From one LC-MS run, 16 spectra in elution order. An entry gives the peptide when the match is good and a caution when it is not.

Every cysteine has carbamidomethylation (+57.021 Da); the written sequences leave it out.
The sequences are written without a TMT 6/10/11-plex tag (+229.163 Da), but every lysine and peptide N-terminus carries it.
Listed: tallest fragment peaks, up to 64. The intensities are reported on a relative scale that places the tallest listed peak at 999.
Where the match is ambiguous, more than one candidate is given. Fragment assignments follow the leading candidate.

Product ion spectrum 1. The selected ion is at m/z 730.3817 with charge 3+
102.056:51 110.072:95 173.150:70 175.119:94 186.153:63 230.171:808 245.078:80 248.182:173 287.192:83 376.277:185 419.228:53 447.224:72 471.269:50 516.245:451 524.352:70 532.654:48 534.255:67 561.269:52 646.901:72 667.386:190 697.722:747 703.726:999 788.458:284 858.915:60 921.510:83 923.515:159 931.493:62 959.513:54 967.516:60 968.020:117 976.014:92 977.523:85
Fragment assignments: y1 +K 376.277; y6^2+ 524.352; y9^2+ +SAS 646.901; y12^2+ +PGE 788.458; b1 +G 287.192; b2 +C 447.224; b3-H3PO4 516.245; a2 419.228; parent-H3PO4^3+ 697.722; Imm-E 102.056; cleaved tag 230.171
Ranking:
1. GCS(ph)PGESASGGLSKK (probable, 90%)
Monoisotopic mass: 2188.1168 Da

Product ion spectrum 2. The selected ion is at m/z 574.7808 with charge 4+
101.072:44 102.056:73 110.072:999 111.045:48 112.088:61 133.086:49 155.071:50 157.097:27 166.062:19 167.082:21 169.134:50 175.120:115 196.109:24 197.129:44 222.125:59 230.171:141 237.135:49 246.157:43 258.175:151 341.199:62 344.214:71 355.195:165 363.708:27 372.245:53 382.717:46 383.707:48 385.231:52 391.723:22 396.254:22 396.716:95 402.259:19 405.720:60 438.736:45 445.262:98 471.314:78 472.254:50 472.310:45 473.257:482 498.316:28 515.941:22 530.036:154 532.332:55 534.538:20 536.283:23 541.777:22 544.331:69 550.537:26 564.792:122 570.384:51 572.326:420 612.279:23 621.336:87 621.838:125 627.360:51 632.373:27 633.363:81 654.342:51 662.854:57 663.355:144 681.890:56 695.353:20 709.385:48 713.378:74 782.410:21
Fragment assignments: y1 +R 175.120; y2 +A 246.157; y3 +R 402.259; y4^2+ +I 258.175; b1 +N 344.214; b2 +E 473.257; b3 +V 572.326; b4 +H 709.385; b4^2+ 355.195; b5^2+ +T 405.720; y3-NH3 385.231; y4-NH3 498.316; y5-NH3 627.360; y8-H3PO4^2+ 472.254; y9-H3PO4^2+ 536.283; y10-H3PO4^2+ 564.792; y11-H3PO4^2+ 621.336; b5-H2O^2+ 396.716; a2 445.262; a3 544.331; VH internal 237.135; Imm-Q 101.072; Imm-E 102.056; Imm-H 110.072; Imm-R-NH3 112.088; cleaved tag 230.171; y11-H3PO4^2+ 13C 621.838
Ranking:
1. NEVHTM(ox)LGQS(ph)TEEIRAR (uncertain, 60%)
2. NEVHTM(ox)LGQST(ph)EEIRAR (outside chance, 35%)
These differ only in where the modification sits.

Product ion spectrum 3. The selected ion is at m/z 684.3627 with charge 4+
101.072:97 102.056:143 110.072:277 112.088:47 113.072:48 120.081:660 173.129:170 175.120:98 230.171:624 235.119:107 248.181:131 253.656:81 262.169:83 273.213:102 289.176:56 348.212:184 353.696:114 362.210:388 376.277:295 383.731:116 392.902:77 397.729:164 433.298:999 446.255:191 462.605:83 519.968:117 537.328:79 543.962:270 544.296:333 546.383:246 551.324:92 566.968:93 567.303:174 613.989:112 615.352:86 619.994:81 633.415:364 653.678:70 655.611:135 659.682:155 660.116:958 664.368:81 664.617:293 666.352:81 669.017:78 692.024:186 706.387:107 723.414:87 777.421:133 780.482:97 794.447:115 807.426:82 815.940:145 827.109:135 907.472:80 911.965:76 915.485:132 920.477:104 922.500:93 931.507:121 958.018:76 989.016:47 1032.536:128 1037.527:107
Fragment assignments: y1 +K 376.277; y2 +G 433.298; y3 +L 546.383; y4 +S 633.415; y5 +F 780.482; b2^2+ +HR 262.169; b4 +AE 723.414; b4^2+ 362.210; b5 +A 794.447; b5^2+ 397.729; b6^2+ +P 446.255; b8^2+ +PL 551.324; b9^2+ +Q 615.352; b10^3+ +R 462.605; b12^3+ +ED 543.962; b2-NH3^2+ 253.656; b3-NH3^2+ 289.176; b4-NH3 706.387; b4-NH3^2+ 353.696; b5-NH3 777.421; Imm-Q 101.072; Imm-E 102.056; Imm-H 110.072; Imm-R-NH3 112.088; Imm-F 120.081; cleaved tag 230.171; b12^3+ 13C 544.296
Ranking:
1. HRAEAPPLQREDS(ph)GTFSLGK (favoured, 70%)
2. HRAEAPPLQREDSGT(ph)FSLGK (outside chance, 25%)
These differ only in where the modification sits.

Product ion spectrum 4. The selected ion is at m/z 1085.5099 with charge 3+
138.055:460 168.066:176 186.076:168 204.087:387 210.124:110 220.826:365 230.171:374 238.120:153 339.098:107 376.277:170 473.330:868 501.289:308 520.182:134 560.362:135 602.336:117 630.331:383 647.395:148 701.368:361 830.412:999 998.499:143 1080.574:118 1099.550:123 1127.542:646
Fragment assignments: y1 +K 376.277; y2 +P 473.330; y3 +S 560.362; y4 +S 647.395; y9 1080.574; b3 +EAA 501.289; b4 +E 630.331; b5 +A 701.368; b6 +E 830.412; b8 +PA 998.499; b9 +E 1127.542; a4 602.336; a9 1099.550; PSS(ph)PA internal 520.182; cleaved tag 230.171
Ranking:
1. EAAEAEPAEPSS(ph)PAAEAEGASASSTSSPK (uncertain, 60%)
2. EAAEAEPAEPS(ph)SPAAEAEGASASSTSSPK (outside chance, 15%)
3. EAAEAEPAEPSSPAAEAEGASASS(ph)TSSPK (outside chance, 5%)
4. EAAEAEPAEPSSPAAEAEGASASST(ph)SSPK (outside chance, 5%)
These differ only in where the modification sits.

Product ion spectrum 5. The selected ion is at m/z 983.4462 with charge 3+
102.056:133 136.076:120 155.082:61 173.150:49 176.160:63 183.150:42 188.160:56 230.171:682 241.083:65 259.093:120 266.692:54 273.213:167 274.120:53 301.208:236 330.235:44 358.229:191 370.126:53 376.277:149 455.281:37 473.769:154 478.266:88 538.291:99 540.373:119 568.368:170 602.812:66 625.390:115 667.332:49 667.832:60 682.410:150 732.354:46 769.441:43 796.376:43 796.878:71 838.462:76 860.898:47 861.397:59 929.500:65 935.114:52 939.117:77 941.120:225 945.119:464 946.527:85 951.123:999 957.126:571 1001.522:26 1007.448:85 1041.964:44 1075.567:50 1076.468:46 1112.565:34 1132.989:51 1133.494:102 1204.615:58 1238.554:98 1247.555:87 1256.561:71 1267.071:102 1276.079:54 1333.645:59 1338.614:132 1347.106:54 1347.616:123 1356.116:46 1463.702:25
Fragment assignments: y1 +K 376.277; y2^2+ +R 266.692; y8 946.527; y8^2+ 473.769; y9 +E 1075.567; y9^2+ 538.291; y10 +E 1204.615; y10^2+ 602.812; y11 +E 1333.645; y11^2+ 667.332; y13^2+ +EE 796.376; y14^2+ +E 860.898; b1 +A 301.208; b2 +G 358.229; b3 +P 455.281; b4 +L 568.368; b5 +G 625.390; b6 +G 682.410; b7 +S 769.441; y8-NH3 929.500; b8-H3PO4 838.462; b9-H3PO4 1001.522; a1 273.213; a2 330.235; a4 540.373; Imm-E 102.056; Imm-Y 136.076; cleaved tag 230.171; y11^2+ 13C 667.832; y13^2+ 13C 796.878; y14^2+ 13C 861.397
Ranking:
1. AGPLGGSS(ph)YEEEEEEEGGGGGERK (favoured, 75%)
2. AGPLGGSSY(ph)EEEEEEEGGGGGERK (outside chance, 20%)
These differ only in where the modification sits.

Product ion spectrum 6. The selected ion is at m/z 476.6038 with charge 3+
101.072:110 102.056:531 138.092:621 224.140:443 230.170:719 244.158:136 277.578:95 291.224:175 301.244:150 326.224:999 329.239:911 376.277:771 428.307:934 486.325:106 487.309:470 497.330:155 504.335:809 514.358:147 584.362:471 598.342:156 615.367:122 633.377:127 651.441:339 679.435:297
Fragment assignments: y1 +K 376.277; y2 +Q 504.335; y3 +E 633.377; b1 +V 329.239; b2 +V 428.307; y2-H2O 486.325; y2-NH3 487.309; y2-NH3^2+ 244.158; y3-H2O 615.367; b3-H3PO4 497.330; b4-H3PO4 584.362; a1 301.244; Imm-Q 101.072; Imm-E 102.056; cleaved tag 230.170
Ranking:
1. VVS(ph)SIEQK (favoured, 80%)
2. VVSS(ph)IEQK (outside chance, 20%)
These differ only in where the modification sits.

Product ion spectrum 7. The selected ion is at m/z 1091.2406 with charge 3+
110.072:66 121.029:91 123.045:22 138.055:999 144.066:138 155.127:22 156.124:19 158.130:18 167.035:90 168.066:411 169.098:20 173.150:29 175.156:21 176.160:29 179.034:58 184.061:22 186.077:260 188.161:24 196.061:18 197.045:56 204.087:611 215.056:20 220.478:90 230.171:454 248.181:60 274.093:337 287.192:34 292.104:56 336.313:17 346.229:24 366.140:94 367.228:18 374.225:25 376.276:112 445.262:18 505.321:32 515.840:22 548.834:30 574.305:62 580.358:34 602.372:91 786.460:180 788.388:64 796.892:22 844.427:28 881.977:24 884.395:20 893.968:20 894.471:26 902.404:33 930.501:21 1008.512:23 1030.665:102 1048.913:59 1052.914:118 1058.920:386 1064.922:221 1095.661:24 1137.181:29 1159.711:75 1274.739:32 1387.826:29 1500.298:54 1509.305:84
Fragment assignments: y1 +K 376.276; y2 +E 505.321; y5 +PAK 1030.665; y5^2+ 515.840; y6 +E 1159.711; y6^2+ 580.358; y7 +D 1274.739; y8 +I 1387.826; b1 +G 287.192; b2 +S 374.225; b3 +A 445.262; b4 +E 574.305; b8-H3PO4 902.404; b13-H3PO4^2+ 844.427; b14-H3PO4^2+ 893.968; a2 346.229; cleaved tag 230.171; b14-H3PO4^2+ 13C 894.471
Ranking:
1. GSAEGS(ph)SDEEGKLVIDEPAKEK (uncertain, 50%)
2. GSAEGSS(ph)DEEGKLVIDEPAKEK (uncertain, 40%)
These differ only in where the modification sits.

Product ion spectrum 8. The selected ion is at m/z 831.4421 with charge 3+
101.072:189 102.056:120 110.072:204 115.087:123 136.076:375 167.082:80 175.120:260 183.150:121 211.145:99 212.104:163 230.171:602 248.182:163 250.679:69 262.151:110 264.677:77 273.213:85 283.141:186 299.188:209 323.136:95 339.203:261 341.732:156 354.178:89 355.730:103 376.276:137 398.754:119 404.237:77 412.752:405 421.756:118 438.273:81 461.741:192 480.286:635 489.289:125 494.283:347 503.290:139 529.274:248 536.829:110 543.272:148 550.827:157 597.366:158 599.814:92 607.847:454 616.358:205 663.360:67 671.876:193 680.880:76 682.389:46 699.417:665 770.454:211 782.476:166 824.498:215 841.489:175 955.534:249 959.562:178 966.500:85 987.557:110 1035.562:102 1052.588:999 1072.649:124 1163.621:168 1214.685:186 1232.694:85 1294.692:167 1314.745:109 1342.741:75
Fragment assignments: y1 +R 175.120; y2 +S 262.151; y6 699.417; y7 +A 770.454; y8 +A 841.489; y9 +N 955.534; y10 +P 1052.588; y12 +NQ 1294.692; b3^2+ +RAA 264.677; b6^2+ +S(ph)LN 461.741; b7^2+ +Y 543.272; b8^2+ +L 599.814; y6-NH3 682.389; y10-NH3 1035.562; y11-NH3 1163.621; b4-H3PO4 597.366; b4-H3PO4^2+ 299.188; b5-H3PO4^2+ 355.730; b6-H3PO4 824.498; b6-H3PO4^2+ 412.752; b7-H3PO4 987.557; b7-H3PO4^2+ 494.283; b8-H3PO4^2+ 550.827; b9-H3PO4 1214.685; b9-H3PO4^2+ 607.847; b10-H3PO4 1342.741; b10-H3PO4^2+ 671.876; PL-CO internal 183.150; PL internal 211.145; PN internal 212.104; PNA internal 283.141; PLQ internal 339.203; PNAA internal 354.178; PLQV internal 438.273; Imm-Q 101.072; Imm-Y 136.076; cleaved tag 230.171
Ranking:
1. RAAS(ph)LNYLNQPNAAPLQVSR (secure, 99%)
Monoisotopic mass: 2491.2900 Da

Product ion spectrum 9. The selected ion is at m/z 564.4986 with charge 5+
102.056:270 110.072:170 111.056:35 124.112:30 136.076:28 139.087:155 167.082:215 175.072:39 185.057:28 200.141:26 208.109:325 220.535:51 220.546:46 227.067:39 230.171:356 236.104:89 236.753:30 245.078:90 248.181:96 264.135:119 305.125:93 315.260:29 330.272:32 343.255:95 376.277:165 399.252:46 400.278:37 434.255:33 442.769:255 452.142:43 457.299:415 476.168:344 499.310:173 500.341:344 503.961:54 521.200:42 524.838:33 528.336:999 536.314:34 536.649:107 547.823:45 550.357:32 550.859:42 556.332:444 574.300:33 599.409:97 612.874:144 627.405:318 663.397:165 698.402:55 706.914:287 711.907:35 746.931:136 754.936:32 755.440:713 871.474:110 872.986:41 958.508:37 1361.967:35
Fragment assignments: y1 +K 376.277; y5^2+ 399.252; y6^2+ +S 442.769; y7^2+ +L 499.310; y8^2+ +N 556.332; y9^2+ +L 612.874; y10^2+ +T 663.397; y11^2+ +S 706.914; y12^2+ +P 755.440; y12^3+ 503.961; y13^3+ +P 536.314; b1 +L 343.255; b2 +G 400.278; b3 +G 457.299; b4 +A 528.336; b5 +V 627.405; b7 +ED 871.474; b8 +S 958.508; y6-NH3^2+ 434.255; y8-NH3^2+ 547.823; y11-NH3^2+ 698.402; y12-NH3^2+ 746.931; a1 315.260; a4 500.341; a5 599.409; SS internal 175.072; ED-H2O internal 227.067; ED internal 245.078; Imm-E 102.056; Imm-H 110.072; cleaved tag 230.171
Ranking:
1. LGGAVEDSSS(ph)PPSTLNLSGAHRK (favoured, 75%)
2. LGGAVEDSS(ph)SPPSTLNLSGAHRK (outside chance, 20%)
These differ only in where the modification sits.

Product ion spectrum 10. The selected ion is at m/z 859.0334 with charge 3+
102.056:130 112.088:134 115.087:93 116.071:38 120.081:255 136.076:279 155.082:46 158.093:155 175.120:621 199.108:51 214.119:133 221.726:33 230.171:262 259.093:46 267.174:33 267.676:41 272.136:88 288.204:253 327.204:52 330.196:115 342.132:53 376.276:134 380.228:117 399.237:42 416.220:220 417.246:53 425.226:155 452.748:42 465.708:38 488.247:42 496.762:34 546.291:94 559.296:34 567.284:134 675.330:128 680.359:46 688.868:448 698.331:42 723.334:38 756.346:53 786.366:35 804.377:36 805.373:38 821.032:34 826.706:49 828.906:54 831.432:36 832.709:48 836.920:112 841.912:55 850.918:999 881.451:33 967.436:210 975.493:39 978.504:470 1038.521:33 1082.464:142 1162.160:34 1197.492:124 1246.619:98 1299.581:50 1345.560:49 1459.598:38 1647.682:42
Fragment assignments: y1 +R 175.120; y2 +I 288.204; y3 +E 417.246; y4 +E 546.291; y5 +E 675.330; y6 +E 804.377; y7 +Y 967.436; y8 +D 1082.464; y9 +D 1197.492; b2^2+ +FR 267.174; y1-NH3 158.093; y3-H2O 399.237; y6-H2O 786.366; b4-H3PO4^2+ 330.196; b6-H3PO4 831.432; b6-H3PO4^2+ 416.220; b9-H3PO4^2+ 567.284; b11-H3PO4^2+ 698.331; Imm-E 102.056; Imm-R-NH3 112.088; Imm-F 120.081; Imm-Y 136.076; cleaved tag 230.171; y6 13C 805.373
Ranking:
1. FRGS(ph)GDTSNFDDYEEEEIR (probable, 90%)
Monoisotopic mass: 2574.0751 Da

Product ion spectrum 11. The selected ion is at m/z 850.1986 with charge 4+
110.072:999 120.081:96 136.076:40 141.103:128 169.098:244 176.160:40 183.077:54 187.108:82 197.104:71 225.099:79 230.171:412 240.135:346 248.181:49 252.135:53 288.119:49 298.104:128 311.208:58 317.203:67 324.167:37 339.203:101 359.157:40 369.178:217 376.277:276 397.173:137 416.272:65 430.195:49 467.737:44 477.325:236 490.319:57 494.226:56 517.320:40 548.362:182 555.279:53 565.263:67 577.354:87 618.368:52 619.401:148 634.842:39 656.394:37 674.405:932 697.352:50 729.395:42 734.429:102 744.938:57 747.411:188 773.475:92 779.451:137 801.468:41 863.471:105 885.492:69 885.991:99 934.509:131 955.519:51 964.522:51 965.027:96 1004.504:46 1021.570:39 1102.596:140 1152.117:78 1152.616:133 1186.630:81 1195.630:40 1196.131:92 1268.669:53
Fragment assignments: y1 +K 376.277; y2 +N 490.319; y3 +S 577.354; y4 +P 674.405; y5 +V 773.475; b1 +S 317.203; b2 +V 416.272; b3 +T 517.320; b4 +T 618.368; b5 +E 747.411; b10^2+ 744.938; y4-H2O 656.394; b5-H2O 729.395; b11-H3PO4^2+ 779.451; b13-H3PO4^2+ 885.492; b15-H3PO4^2+ 964.522; b15-H2O^2+ 1004.504; b18-H3PO4^2+ 1152.117; b19-H3PO4^2+ 1195.630; SH-CO internal 197.104; SH internal 225.099; SHV internal 324.167; Imm-H 110.072; Imm-F 120.081; cleaved tag 230.171; b13-H3PO4^2+ 13C 885.991; b15-H3PO4^2+ 13C 965.027; b18-H3PO4^2+ 13C 1152.616; b19-H3PO4^2+ 13C 1196.131
Ranking:
1. SVTTEPSSLKS(ph)PDASIFDSHVPSNK (probable, 90%)
2. SVTTEPS(ph)SLKSPDASIFDSHVPSNK (outside chance, 5%)
These differ only in where the modification sits.
Monoisotopic mass: 3396.7423 Da

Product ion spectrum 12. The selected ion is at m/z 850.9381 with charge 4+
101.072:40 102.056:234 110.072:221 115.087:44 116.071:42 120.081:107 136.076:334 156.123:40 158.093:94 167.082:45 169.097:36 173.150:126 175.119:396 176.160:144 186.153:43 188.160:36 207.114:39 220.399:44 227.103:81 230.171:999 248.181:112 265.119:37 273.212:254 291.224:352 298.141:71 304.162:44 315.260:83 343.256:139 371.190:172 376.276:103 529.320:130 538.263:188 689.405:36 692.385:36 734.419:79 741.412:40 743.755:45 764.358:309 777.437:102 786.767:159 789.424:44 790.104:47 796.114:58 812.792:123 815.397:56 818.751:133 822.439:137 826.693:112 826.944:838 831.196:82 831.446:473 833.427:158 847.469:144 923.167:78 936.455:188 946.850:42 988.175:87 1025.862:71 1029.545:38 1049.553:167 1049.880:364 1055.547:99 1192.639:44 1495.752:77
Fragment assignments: y1 +R 175.119; y2 +E 304.162; y4 +AY 538.263; y6 +PE 764.358; y16^3+ 822.439; b1 +L 343.256; b3 +GE 529.320; b4 +Y 692.385; b6 +ED 936.455; y1-NH3 158.093; a1 315.260; PEA internal 298.141; Imm-E 102.056; Imm-Y 136.076; cleaved tag 230.171
Ranking:
1. LGEYEDVSKVEKYEIS(ph)PEAYER (favoured, 65%)
2. LGEYEDVSKVEKY(ph)EISPEAYER (outside chance, 20%)
These differ only in where the modification sits.

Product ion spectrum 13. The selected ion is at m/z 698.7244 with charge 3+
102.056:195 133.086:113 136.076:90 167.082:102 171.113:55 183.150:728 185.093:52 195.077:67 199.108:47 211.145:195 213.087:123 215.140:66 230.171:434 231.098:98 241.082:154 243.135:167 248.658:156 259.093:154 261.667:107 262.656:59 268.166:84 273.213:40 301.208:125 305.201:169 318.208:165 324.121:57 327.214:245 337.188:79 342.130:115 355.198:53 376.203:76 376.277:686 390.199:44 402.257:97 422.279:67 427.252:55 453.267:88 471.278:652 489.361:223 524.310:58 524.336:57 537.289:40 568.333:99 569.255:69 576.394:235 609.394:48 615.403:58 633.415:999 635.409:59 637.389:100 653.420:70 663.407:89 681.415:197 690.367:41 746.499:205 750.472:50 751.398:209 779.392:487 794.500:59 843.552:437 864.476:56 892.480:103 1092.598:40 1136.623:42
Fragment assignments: y1 +K 376.277; y2 +I 489.361; y3 +S 576.394; y4 +G 633.415; y5 +I 746.499; y6 +P 843.552; y6^2+ 422.279; b1 +A 301.208; b2 +T 402.257; b3 +S(ph) 569.255; b5 +PL 779.392; b6 +I 892.480; y4-H2O 615.403; b3-H3PO4 471.278; b4-H3PO4 568.333; b5-H3PO4 681.415; b6-H3PO4 794.500; a1 273.213; a5 751.398; a6 864.476; IG internal 171.113; PL-CO internal 183.150; TP internal 199.108; PL internal 211.145; ET-H2O internal 213.087; IE-CO internal 215.140; ET internal 231.098; EE-H2O internal 241.082; IE internal 243.135; EE internal 259.093; PIG internal 268.166; PIGS internal 355.198; Imm-E 102.056; cleaved tag 230.171
Ranking:
1. ATS(ph)PLIEETPIGSIK (secure, 98%)
Monoisotopic mass: 2093.1427 Da

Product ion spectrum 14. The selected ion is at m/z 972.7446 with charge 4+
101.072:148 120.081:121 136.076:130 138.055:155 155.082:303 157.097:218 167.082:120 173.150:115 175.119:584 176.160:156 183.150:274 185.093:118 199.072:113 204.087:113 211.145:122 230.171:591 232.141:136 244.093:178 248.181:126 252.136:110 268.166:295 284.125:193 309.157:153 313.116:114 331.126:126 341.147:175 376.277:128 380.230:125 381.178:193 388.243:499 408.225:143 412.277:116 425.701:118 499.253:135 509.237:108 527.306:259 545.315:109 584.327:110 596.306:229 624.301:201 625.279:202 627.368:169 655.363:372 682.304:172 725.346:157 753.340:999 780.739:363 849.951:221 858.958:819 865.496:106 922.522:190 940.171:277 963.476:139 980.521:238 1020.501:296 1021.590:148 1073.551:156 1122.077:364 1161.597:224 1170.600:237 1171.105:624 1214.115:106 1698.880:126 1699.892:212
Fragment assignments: y1 +R 175.119; y3 +GR 388.243; y4^2+ +D 252.136; y16^2+ 858.958; y19^2+ +GSV 980.521; y21^2+ +GE 1073.551; y22^2+ +P 1122.077; y23^2+ +P 1170.600; y23^3+ 780.739; y24^2+ +S 1214.115; b3 +S(ph)LD 625.279; b4 +G 682.304; b5 +A 753.340; b7 +PI 963.476; b8 +G 1020.501; y16-NH3 1699.892; y16-H2O^2+ 849.951; y23-H2O^2+ 1161.597; b2-H3PO4 412.277; b3-H3PO4 527.306; b4-H3PO4 584.327; b5-H3PO4 655.363; b7-H3PO4 865.496; b8-H3PO4 922.522; b9-H3PO4 1021.590; a5 725.346; PG internal 155.082; GV internal 157.097; SP-H2O internal 167.082; PI-CO internal 183.150; SP internal 185.093; PI internal 211.145; DQ internal 244.093; PIG internal 268.166; PGE internal 284.125; PGPG internal 309.157; DQS-H2O internal 313.116; DQS internal 331.126; DGAP internal 341.147; PPGE internal 381.178; PGPGV internal 408.225; Imm-Q 101.072; Imm-Y 136.076; cleaved tag 230.171; y23^2+ 13C 1171.105
Ranking:
1. S(ph)LDGAPIGVVDQSPPGEGSVPGPGVISYTTIQDGRR (probable, 90%)
Monoisotopic mass: 3886.9305 Da

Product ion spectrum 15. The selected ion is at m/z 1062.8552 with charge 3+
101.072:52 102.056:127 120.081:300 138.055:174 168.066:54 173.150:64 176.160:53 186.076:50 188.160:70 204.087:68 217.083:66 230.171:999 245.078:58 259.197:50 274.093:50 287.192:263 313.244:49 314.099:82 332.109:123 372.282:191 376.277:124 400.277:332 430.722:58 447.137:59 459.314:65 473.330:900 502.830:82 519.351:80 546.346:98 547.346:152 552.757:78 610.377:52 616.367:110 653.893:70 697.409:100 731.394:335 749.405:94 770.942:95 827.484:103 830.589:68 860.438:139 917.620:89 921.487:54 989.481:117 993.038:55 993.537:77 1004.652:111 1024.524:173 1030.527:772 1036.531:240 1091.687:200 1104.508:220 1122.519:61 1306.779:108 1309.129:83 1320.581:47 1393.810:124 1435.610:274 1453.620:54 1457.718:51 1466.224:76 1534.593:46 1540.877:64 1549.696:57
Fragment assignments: y1 +K 376.277; y2 +P 473.330; y3 +K 830.589; y4 +S 917.620; y4^2+ 459.314; y5 +S 1004.652; y5^2+ 502.830; y6 +S 1091.687; y6^2+ 546.346; y7^2+ +Q 610.377; y8 +S 1306.779; y8^2+ 653.893; y9 +S 1393.810; y9^2+ 697.409; y10 +F 1540.877; y10^2+ 770.942; y11^2+ +L 827.484; y14^2+ +SED 993.038; b1 +G 287.192; b2 +L 400.277; b3 +F 547.346; b4-H3PO4 616.367; b5-H3PO4 731.394; b6-H3PO4 860.438; b7-H3PO4 989.481; b8-H3PO4 1104.508; b11-H3PO4 1435.610; a1 259.197; a2 372.282; a3 519.351; SE internal 217.083; DE internal 245.078; EDS-H2O internal 314.099; EDS internal 332.109; DSED internal 447.137; Imm-Q 101.072; Imm-E 102.056; Imm-F 120.081; cleaved tag 230.171; y14^2+ 13C 993.537
Ranking:
1. GLFS(ph)DEEDSEDLFSSQSSSKPK (secure, 99%)
Monoisotopic mass: 3185.5262 Da

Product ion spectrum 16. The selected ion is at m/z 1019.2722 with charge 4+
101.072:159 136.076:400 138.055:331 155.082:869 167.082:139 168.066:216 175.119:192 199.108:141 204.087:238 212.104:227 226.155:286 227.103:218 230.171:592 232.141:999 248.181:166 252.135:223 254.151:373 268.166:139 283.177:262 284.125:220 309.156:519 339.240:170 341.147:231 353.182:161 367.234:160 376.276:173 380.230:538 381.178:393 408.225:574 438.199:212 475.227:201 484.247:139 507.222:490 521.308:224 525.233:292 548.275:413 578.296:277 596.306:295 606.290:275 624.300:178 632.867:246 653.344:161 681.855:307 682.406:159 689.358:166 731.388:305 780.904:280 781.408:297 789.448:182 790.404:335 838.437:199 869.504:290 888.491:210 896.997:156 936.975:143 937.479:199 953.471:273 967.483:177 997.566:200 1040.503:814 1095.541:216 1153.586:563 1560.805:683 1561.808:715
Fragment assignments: y1 +R 175.119; y2 +G 232.141; y4 +QD 475.227; y6 +TI 689.358; y7 +T 790.404; y8 +Y 953.471; y9 +S 1040.503; y10 +I 1153.586; y15^2+ 780.904; b6 967.483; b6^2+ 484.247; b8 +GA 1095.541; b8^2+ 548.275; b10^2+ +PI 653.344; b11^2+ +G 681.855; b12^2+ +V 731.388; b14^2+ +VD 838.437; b6-H3PO4 869.504; b8-H3PO4 997.566; b11-H3PO4^2+ 632.867; b12-H3PO4^2+ 682.406; b14-H3PO4^2+ 789.448; b16-H3PO4^2+ 896.997; b16-H2O^2+ 936.975; PG internal 155.082; GPG internal 212.104; PPG internal 252.135; VPG internal 254.151; PIG internal 268.166; PGE internal 284.125; PGPG internal 309.156; DGAP internal 341.147; PIGV internal 367.234; PPGE internal 381.178; PGPGV internal 408.225; PPGEG internal 438.199; PGPGVI internal 521.308; PPGEGS internal 525.233; Imm-Q 101.072; Imm-Y 136.076; cleaved tag 230.171; y15^2+ 13C 781.408; b16-H2O^2+ 13C 937.479
Ranking:
1. VSRS(ph)LDGAPIGVVDQSPPGEGSVPGPGVISYTTIQDGR (uncertain, 55%)
2. VS(ph)RSLDGAPIGVVDQSPPGEGSVPGPGVISYTTIQDGR (outside chance, 35%)
These differ only in where the modification sits.

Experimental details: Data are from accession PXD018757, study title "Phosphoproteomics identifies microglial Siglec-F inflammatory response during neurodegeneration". The sample comes from Mus musculus. The protein sample was treated with trypsin for digestion. Method used for fragmentation: HCD.